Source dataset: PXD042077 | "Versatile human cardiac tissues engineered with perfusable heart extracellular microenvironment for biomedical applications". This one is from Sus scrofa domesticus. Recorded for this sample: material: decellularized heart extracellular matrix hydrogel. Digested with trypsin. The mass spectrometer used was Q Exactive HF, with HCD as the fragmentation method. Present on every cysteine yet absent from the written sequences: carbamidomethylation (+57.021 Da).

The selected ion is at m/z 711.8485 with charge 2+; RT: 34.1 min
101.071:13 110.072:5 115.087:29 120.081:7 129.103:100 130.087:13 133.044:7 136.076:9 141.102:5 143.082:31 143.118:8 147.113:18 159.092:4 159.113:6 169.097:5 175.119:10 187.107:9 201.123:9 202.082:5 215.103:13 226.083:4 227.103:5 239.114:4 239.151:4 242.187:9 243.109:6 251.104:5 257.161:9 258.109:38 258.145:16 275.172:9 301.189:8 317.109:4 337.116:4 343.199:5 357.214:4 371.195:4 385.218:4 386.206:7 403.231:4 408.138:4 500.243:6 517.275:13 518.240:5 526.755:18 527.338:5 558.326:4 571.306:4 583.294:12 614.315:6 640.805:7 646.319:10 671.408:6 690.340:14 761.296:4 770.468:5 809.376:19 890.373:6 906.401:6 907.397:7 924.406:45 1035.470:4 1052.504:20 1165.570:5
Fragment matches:
y1	147.113
y2	275.172
y3	403.231
y4	517.275
y5	646.319
y6	809.376
y7	924.406
y8	1052.504
y8++	526.755
y9++	583.294
y10++	640.805
b1	143.082
b2	258.109
b3	371.195
b5	614.315
y1-H2O	129.103
y1-NH3	130.087
y2-H2O	257.161
y2-NH3	258.145
y3-H2O	385.218
y3-NH3	386.206
y4-NH3	500.243
y7-H2O	906.401
y8-NH3	1035.470
y8-NH3++	518.240
a1	115.087
a3	343.199
int LK	242.187
int NQ	243.109
int DLK	357.214
int DYE	408.138
Imm-Q	101.071
Imm-Y	136.076
Sequence: (carb)-VDLKDYENQQK
Confidence: 90%
Molecular formula: C60H95N17O23 | Monoisotopic mass: 1421.6787 Da | Precursor mass error: +2.7 ppm | Share of listed intensity explained: 73% | Observed mass: 1421.682 Da